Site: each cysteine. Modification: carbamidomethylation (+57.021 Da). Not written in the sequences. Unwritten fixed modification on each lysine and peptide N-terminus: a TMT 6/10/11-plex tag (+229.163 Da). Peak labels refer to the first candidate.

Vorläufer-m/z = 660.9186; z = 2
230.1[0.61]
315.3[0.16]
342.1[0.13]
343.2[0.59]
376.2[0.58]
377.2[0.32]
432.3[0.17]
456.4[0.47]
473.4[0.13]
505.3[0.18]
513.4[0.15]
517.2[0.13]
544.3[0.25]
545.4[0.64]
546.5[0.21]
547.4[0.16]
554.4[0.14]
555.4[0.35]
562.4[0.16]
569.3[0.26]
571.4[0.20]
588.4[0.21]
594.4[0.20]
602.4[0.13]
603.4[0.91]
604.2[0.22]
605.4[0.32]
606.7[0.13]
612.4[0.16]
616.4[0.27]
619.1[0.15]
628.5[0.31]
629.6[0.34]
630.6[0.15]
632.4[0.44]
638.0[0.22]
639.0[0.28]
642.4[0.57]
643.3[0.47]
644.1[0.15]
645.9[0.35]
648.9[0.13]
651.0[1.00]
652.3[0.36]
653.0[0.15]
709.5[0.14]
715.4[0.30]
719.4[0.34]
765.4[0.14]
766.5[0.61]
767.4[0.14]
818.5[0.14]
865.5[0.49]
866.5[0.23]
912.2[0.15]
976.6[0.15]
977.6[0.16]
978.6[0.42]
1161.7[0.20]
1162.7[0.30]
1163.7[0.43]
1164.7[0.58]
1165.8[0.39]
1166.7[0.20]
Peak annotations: a1 (315.3), b1 (343.2), y1 (376.2), b2 (456.4), y2 (505.3), b3 (555.4), b4-H2O (594.4), b4 (612.4), y3 (652.3), y4 (709.5), y5 (766.5), y5 13C (767.4), y6 (865.5), y6 13C (866.5), y7 (978.6)
Ranked matches:
1. LIVGGFEK: 99%
Modifications: only the fixed ones
Molecular formula: C57[13C]8H107N11[15N]2O15
Calculated monoisotopic mass: 1319.8219 Da
Mass error: +0.6 ppm
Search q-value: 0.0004
Organism: Synechococcus elongatus
Observed mass: 1319.823 Da

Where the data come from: Biological source: Synechococcus elongatus PCC 7942 = FACHB-805. Sample details: strain: PCC 7942; time: dusk; extract: insoluble pellet fraction. Proteins were proteolysed with trypsin. Acquired on Orbitrap Fusion Lumos with CID. Low-resolution MS/MS; allow 0.5 m/z on fragment masses.